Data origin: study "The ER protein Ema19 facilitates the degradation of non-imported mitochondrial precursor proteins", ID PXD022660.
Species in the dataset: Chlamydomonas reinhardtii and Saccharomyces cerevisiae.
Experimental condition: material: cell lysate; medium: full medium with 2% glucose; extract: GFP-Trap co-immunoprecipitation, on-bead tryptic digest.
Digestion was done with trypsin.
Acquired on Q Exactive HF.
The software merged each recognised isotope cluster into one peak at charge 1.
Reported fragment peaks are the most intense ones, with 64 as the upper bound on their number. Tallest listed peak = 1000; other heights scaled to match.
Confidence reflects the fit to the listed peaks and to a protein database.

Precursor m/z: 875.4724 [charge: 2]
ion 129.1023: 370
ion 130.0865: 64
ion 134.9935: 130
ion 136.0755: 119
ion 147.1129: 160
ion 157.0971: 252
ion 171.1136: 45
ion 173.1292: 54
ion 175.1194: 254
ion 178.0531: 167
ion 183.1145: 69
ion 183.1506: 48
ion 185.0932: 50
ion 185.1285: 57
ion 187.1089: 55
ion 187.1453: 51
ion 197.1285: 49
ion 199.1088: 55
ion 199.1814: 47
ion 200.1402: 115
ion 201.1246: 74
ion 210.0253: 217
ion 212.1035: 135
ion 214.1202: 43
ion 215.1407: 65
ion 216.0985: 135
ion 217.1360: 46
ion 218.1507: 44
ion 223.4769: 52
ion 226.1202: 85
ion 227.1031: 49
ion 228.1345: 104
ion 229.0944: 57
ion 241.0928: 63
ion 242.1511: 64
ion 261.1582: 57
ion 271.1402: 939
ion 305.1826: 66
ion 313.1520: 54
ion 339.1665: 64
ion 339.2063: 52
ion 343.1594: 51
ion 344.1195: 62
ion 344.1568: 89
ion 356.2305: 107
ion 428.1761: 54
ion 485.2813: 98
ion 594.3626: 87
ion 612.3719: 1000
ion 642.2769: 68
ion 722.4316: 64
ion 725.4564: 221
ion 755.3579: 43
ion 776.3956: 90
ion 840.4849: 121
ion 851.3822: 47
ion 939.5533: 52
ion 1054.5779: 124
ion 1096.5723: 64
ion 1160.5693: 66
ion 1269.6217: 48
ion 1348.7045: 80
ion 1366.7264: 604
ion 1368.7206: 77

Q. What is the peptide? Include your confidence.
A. GVNLPNTDVDLPPLSAK
Posterior probability: 0.99

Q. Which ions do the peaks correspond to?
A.
612.3719  y6
271.1402  b3
1366.7264  y13
129.1023  a2
157.0971  b2
725.4564  y7
147.1129  y1
216.0985  int(NT)
212.1035  int(PN)
1054.5779  y10
840.4849  y8
200.1402  y2-H2O
228.1345  int(NL)
594.3626  y6-H2O
1348.7045  y13-H2O
201.1246  y2-NH3
642.2769  int(PNTDVD)
305.1826  y3
130.0865  y1-NH3
428.1761  int(PNTD)
313.1520  int(PNT)
939.5533  y9
218.1507  y2
214.1202  int(VN)

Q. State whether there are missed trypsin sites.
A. No missed cleavages.